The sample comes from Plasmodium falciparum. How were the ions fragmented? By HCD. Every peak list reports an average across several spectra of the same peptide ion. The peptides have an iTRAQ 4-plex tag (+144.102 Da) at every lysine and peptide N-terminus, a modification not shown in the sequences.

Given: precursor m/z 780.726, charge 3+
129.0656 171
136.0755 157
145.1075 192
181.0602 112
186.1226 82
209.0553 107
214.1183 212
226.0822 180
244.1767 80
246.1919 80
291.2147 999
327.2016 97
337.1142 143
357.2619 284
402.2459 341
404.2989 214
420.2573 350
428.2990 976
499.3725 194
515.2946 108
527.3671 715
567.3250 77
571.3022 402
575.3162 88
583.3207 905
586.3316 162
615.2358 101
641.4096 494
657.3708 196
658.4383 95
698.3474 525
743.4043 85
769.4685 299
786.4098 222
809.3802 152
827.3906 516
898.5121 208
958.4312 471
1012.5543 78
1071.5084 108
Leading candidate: VLAVNQENEQLMEDYEK
Estimated confidence: secure
Next best: none
Molecular formula: C95[13C]6H162N24[15N]2O35S
Bonds covered: 15 of 16
Residues the ladder does not order: E9-Q10
Labelled peaks: 291.21 y1, 420.26 y2, 583.32 y3, 698.35 y4, 827.39 y5, 958.43 y6, 1071.51 y7, 244.18 b1, 357.26 b2, 428.30 b3, 527.37 b4, 641.41 b5, 769.47 b6, 898.51 b7, 1012.55 b8, 402.25 y2-18, 809.38 y5-18, 499.37 a4, 186.12 internal-VN-28, 214.12 internal-VN, 136.08 Imm-Y, 145.11 cleaved tag